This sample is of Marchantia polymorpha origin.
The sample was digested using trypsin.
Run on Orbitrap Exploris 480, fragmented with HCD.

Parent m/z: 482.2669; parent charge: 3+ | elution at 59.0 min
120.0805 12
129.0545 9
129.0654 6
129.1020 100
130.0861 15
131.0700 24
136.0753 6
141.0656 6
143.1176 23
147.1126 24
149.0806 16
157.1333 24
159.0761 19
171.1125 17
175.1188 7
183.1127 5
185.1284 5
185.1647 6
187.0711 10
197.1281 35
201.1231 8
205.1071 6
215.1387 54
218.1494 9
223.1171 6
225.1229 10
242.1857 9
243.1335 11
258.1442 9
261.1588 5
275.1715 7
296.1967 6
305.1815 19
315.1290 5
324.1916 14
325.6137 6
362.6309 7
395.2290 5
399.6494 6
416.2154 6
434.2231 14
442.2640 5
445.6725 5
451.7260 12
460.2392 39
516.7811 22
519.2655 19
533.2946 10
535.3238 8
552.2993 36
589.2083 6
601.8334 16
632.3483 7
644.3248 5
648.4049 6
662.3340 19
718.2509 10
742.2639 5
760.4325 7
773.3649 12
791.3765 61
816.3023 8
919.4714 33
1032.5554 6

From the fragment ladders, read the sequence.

The precursor ion at m/z 482.2669 carries charge 3+, so its neutral mass is 1443.779 Da.

y-ion ladder, read starting at the C-terminus, from H2O plus a proton (19.018):
y1 147.1126: +128.0948 = K
y2 218.1494: +71.0368 = A
y3 305.1815: +87.0321 = S
y4 434.2231: +129.0416 = E
y5 533.2946: +99.0715 = V
y6 662.3340: +129.0394 = E
y7 791.3765: +129.0425 = E
y8 919.4714: +128.0949 = K
y9 1032.5554: +113.0840 = L/I
Delta (MH+ - last y): 412.23 = residues not identified by this step

These singly charged ions give only part of the sequence: [412.23 Da]LKEEVESAK. L is written for L/I.

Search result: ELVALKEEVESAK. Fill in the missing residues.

412.23 Da is ELVA, whose residues add up to 412.232.
Peptide mass: 1443.782 Da (calculated).

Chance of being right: 99%
Fragment ions: 129.1020 y1-18 | 791.3765 y7 | 215.1387 a2 | 460.2392 y8^2 | 552.2993 y10^2 | 919.4714 y8 | 147.1126 y1 | 157.1333 AL-28 internal | 143.1176 VA-28 internal | 516.7811 y9^2 | 305.1815 y3 | 662.3340 y6 | 159.0761 SA internal | 171.1125 VA internal | 601.8334 y11^2 | 130.0861 y1-17 | 324.1916 b3-18 | 434.2231 y4 | 451.7260 y8-17^2 | 773.3649 y7-18 | 243.1335 b2 | 225.1229 b2-18 | 533.2946 y5 | 242.1857 LK internal | 218.1494 y2 | 258.1442 y5-18^2 | 201.1231 y2-17 | 1032.5554 y9 | 141.0656 SA-18 internal | 416.2154 y4-18 | 185.1284 AL internal | 395.2290 b4-18 | 644.3248 y6-18 | 442.2640 ALKE internal